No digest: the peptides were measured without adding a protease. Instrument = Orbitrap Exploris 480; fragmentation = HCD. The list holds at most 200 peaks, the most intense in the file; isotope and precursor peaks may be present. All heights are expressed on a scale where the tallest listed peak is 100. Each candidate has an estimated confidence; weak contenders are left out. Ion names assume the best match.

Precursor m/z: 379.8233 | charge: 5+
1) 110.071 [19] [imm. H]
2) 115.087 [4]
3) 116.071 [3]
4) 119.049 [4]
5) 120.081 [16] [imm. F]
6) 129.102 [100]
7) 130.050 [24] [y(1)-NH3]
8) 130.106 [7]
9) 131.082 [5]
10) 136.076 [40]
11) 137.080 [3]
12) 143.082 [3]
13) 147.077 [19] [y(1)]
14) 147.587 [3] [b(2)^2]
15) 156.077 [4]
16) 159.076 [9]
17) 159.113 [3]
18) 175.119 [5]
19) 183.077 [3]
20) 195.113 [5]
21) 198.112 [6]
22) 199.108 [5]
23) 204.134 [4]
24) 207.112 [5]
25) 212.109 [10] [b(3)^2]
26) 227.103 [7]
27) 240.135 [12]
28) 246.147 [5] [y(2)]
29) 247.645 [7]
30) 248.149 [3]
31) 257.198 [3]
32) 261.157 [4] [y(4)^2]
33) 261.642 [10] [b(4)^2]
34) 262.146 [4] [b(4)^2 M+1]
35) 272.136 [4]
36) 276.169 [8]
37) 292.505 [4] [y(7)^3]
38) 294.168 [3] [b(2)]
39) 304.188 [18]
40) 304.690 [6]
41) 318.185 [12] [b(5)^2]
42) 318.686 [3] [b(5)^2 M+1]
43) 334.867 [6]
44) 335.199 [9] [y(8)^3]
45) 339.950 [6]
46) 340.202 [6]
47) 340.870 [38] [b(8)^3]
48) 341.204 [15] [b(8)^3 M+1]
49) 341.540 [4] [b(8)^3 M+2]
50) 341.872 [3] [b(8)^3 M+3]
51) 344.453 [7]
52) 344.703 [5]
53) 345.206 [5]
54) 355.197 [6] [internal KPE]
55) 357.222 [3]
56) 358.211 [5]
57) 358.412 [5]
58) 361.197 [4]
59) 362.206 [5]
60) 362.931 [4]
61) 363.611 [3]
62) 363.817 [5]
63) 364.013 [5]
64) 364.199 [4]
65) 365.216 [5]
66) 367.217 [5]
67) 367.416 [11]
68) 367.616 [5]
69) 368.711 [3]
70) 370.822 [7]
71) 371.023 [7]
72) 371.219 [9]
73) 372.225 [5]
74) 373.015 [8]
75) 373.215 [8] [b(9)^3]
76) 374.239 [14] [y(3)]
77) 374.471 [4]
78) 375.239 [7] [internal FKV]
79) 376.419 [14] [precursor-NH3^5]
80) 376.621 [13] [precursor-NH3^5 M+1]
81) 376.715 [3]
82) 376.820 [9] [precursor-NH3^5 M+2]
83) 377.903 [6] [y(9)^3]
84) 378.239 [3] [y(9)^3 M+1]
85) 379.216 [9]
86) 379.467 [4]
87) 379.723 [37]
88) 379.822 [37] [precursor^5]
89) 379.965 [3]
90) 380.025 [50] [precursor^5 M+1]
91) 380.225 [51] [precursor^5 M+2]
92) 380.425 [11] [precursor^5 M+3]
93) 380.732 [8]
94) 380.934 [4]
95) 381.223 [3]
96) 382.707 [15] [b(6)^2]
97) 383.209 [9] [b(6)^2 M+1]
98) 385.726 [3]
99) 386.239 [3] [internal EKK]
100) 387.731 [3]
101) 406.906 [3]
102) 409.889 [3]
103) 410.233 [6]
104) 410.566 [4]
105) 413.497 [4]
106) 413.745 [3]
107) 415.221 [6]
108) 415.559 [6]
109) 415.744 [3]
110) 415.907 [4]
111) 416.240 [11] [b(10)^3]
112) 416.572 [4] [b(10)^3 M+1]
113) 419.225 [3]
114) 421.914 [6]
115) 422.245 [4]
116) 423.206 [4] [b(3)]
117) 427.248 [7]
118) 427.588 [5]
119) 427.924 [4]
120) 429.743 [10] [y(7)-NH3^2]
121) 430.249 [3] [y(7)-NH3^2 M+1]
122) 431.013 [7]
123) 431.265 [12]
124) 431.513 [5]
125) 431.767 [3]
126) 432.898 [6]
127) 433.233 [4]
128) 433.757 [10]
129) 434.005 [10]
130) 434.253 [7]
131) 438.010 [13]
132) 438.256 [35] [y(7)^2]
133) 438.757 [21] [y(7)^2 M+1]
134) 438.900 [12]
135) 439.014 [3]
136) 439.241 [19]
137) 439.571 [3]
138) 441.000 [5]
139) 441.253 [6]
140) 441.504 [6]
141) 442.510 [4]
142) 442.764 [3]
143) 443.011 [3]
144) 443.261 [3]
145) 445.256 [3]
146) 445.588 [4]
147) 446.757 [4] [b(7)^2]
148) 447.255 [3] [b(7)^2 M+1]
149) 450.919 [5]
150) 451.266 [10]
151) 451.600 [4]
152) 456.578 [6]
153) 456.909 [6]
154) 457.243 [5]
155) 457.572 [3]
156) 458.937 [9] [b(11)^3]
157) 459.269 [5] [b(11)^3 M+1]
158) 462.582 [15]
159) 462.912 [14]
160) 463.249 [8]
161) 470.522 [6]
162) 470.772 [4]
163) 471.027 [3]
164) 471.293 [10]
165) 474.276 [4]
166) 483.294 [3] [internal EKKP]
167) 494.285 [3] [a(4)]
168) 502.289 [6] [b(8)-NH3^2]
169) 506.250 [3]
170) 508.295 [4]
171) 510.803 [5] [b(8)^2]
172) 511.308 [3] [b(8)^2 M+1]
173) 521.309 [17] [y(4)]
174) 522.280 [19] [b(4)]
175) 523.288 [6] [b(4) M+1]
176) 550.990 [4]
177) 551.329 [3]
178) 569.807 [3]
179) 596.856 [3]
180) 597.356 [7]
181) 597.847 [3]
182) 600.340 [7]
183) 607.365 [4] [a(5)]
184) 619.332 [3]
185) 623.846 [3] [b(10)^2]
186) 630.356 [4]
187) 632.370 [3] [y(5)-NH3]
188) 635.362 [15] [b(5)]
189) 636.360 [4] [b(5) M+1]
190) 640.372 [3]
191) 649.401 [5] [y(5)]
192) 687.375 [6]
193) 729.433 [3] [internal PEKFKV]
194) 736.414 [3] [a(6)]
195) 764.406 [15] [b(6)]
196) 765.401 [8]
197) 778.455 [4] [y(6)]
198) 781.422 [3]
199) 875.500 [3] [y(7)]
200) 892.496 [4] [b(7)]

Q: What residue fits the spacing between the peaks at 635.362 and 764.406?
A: The spacing of 129.044 matches glutamate (E), whose residue mass is 129.043.

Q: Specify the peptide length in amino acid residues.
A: 15 residues long.

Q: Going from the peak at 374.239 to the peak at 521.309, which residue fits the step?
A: The peaks are 147.070 apart, matching phenylalanine (F) with residue mass 147.068.

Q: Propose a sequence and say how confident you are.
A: HREVIEKKPEKFKVQ - 0.99

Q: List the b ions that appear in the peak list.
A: b2, b3, b4, b5, b6, b7, b8, b9, b10 and b11.

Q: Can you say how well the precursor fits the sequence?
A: The calculated m/z is 379.8230, so the error is +0.7 ppm.